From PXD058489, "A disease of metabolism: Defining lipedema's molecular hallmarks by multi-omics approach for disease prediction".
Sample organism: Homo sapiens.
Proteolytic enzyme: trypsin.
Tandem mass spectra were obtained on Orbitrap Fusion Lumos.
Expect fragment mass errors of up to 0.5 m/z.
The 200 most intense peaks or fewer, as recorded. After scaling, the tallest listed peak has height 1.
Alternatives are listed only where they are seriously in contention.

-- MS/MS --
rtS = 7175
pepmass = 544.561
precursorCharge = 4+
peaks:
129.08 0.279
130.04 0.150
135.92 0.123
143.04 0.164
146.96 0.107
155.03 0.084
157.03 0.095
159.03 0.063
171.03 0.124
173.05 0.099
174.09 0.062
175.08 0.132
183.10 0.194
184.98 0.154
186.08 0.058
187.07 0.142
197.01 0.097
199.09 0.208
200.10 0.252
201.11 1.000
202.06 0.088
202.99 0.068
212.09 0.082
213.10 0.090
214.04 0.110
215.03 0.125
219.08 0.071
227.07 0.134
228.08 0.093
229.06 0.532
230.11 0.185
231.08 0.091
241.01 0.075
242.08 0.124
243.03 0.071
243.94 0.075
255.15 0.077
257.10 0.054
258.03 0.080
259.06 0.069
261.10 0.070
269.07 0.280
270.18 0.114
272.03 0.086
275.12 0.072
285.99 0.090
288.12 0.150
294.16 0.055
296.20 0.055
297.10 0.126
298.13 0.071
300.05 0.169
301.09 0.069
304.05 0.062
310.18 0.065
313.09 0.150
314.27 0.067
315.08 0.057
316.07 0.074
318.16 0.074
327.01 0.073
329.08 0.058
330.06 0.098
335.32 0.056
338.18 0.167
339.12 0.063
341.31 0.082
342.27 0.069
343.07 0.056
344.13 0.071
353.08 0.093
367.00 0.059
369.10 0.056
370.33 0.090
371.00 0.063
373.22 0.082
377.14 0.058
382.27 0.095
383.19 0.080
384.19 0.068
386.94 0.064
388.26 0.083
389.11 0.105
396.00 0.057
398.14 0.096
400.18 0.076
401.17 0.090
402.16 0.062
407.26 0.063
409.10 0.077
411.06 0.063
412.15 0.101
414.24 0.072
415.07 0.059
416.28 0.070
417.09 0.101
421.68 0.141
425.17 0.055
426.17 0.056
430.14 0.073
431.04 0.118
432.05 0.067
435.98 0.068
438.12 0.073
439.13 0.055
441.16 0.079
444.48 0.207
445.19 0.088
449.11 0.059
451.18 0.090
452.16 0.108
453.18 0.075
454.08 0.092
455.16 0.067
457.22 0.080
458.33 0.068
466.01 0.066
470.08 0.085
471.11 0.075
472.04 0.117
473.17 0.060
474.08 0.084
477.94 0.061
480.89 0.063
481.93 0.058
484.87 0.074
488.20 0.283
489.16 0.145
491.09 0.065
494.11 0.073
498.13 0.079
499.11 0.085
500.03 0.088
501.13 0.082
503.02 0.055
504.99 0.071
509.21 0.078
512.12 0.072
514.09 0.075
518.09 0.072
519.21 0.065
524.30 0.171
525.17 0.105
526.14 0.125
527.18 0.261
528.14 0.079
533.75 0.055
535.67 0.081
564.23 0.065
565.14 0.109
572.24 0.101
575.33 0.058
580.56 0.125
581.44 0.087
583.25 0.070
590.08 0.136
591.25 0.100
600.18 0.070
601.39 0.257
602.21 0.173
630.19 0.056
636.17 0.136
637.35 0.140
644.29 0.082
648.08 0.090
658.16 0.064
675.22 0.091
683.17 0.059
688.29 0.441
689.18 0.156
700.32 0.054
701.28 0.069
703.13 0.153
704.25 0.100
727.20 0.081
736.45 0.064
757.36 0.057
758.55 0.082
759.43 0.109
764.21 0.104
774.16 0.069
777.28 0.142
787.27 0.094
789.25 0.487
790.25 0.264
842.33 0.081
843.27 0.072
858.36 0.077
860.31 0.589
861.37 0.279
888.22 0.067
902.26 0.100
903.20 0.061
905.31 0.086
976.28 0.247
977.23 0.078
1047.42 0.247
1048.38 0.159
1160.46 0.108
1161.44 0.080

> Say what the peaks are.
146.96 y1 +K, 275.12 y2 +K, 388.26 y3 +L, 777.28 y6 +EEM, 905.31 y7 +Q, 976.28 y8 +A, 1047.42 y9 +A, 1160.46 y10 +I, 637.35 y11(2+) +I, 377.14 b3 +TKF, 590.08 b6 +VGG, 212.09 b2-H2O, 977.23 y8 iso1, 1048.38 y9 iso1, 1161.44 y10 iso1

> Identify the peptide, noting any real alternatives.
1) TKFVGGIAQIIAAQEEMLKK	99%

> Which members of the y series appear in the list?
y1, y2, y3, y6, y7, y8, y9, y10 and y11.

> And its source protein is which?
Talin-2 (TLN2, Q9Y4G6), residues 2492 to 2511.

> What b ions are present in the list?
b3 and b6.